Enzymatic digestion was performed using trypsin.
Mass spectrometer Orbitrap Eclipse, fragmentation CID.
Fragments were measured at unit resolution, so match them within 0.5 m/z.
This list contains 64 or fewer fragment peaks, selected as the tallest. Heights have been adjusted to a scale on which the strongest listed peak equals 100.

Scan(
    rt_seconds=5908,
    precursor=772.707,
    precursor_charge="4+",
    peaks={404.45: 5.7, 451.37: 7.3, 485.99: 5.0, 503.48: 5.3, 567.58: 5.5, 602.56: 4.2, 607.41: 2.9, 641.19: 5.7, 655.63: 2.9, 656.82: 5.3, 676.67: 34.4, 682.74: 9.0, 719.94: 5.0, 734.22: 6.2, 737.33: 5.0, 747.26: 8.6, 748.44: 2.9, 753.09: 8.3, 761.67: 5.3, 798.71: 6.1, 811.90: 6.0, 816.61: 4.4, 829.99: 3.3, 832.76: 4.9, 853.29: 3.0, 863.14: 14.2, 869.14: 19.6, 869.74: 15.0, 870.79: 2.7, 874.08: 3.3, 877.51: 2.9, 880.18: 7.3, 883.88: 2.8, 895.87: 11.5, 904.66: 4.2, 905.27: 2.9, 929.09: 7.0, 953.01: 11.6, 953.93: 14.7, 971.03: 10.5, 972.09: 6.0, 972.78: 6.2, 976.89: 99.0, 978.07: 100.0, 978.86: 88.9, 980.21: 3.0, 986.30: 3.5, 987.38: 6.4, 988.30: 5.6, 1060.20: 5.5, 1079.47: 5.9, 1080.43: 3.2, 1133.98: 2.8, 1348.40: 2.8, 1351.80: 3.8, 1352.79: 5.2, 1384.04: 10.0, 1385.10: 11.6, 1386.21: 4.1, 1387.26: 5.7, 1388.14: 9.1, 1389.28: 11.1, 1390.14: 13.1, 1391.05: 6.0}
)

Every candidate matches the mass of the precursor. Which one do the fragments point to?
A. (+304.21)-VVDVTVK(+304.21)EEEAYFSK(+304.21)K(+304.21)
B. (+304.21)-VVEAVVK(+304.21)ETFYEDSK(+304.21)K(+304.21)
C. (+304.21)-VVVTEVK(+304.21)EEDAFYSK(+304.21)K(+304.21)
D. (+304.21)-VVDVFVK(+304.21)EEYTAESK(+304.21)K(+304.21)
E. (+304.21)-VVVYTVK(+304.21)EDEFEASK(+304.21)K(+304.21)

Option C.

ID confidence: 99%
Fragment annotation:
| m/z | ion |
|---|---|
| 404.45 | b1 |
| 451.37 | y1 |
| 503.48 | b2 |
| 602.56 | b3 |
| 676.67 | y6++ |
| 682.74 | b7++ |
| 747.26 | b8++ |
| 753.09 | y11+++ |
| 798.71 | y8++ |
| 863.14 | y9++ |
| 869.14 | b10++ |
| 895.87 | y15+++ or b11-H2O++ |
| 904.66 | b11++ |
| 978.07 | b12++ |
| 1351.80 | y6 |